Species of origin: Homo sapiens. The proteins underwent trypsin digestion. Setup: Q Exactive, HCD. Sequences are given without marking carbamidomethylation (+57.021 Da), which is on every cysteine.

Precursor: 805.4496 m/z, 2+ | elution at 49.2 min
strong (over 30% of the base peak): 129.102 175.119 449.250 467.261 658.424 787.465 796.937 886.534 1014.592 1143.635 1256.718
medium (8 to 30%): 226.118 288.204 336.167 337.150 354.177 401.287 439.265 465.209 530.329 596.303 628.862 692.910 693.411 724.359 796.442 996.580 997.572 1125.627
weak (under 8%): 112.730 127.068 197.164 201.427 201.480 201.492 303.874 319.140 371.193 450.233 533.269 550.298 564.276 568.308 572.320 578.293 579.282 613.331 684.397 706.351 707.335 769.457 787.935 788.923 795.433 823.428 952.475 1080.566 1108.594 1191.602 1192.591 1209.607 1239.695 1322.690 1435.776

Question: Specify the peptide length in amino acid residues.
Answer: 13 residues long.

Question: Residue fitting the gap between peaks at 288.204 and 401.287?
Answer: Between the peaks lies a gap of 113.083, matching leucine or isoleucine (L/I), for which the residue mass is 113.084.

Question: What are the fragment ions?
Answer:
- y1, 175.119
- y2, 288.204
- b3-H2O, 336.167
- b3-NH3, 337.150
- b3, 354.177
- internal LEQ, 371.193
- y3, 401.287
- a4, 439.265
- b4-H2O, 449.250
- b4-NH3, 450.233
- b4, 467.261
- y4, 530.329
- a5, 568.308
- y9^2+, 572.320
- b5-H2O, 578.293
- b5, 596.303
- y10^2+, 628.862
- y5, 658.424
- y11-NH3^2+, 684.397
- y11^2+, 692.910
- y11^2+ M+1, 693.411
- b6-H2O, 706.351
- b6-NH3, 707.335
- b6, 724.359
- y6-H2O, 769.457
- y6, 787.465
- a7, 795.433
- precursor-H2O^2+, 796.442
- precursor-NH3^2+, 796.937
- b7, 823.428
- y7, 886.534
- b8, 952.475
- y8-H2O, 996.580
- y8-NH3, 997.572
- y8, 1014.592
- b9, 1080.566
- y9-H2O, 1125.627
- y9, 1143.635
- b10-H2O, 1191.602
- b10-NH3, 1192.591
- b10, 1209.607
- y10-NH3, 1239.695
- y10, 1256.718
- b11, 1322.690
- b12, 1435.776

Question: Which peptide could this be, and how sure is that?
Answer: [Gln->pyro-Glu]-QNKLEQVEKELLR
Certainty: very high, 99%